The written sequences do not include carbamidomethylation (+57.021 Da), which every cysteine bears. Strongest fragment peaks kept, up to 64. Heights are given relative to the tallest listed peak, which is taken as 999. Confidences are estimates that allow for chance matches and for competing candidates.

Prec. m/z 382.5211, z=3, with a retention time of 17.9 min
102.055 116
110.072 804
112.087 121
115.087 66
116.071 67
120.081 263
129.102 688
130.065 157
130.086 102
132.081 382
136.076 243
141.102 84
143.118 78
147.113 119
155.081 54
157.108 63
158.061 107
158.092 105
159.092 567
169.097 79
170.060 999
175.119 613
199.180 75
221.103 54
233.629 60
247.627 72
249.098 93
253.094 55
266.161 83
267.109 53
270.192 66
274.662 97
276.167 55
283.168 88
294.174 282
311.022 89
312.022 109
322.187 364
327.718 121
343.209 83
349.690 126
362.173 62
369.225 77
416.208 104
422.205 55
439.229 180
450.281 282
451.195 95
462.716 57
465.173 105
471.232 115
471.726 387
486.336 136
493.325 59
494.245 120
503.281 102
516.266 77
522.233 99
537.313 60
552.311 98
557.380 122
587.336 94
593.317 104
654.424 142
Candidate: WQDEHKFR (confidence 0.99)
Modifications: none
Formula: C52H72N16O14
Calculated mass: 1144.5414 Da
Mass error: +0.1 ppm
Backbone bonds with an ion: 5 of 7
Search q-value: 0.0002
From protein: MOB kinase activator 3A (MOB3A, Q96BX8)
Organism: Homo sapiens
Annotation:
102.055 → imm. E
110.072 → imm. H
112.087 → imm. R-NH3
120.081 → imm. F
157.108 → y1-H2O
158.092 → y1-NH3
159.092 → imm. W
175.119 → y1
294.174 → y4++
322.187 → y2
349.690 → y5-H2O++
416.208 → y6++
450.281 → y3
471.232 → y7-H2O++
471.726 → y7-NH3++
587.336 → y4

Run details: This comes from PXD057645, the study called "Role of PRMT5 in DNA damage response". The sample derives from Homo sapiens. The study examines PRMT5, a symmetric arginine dimethyltransferase, and its interacting nuclear and mitochondrial proteins in human cells, and evaluates arginine methylation of these partners. The sample: treatment: untreated. The protease used was trypsin. The spectra come from Orbitrap Exploris 240, and fragmentation was by HCD.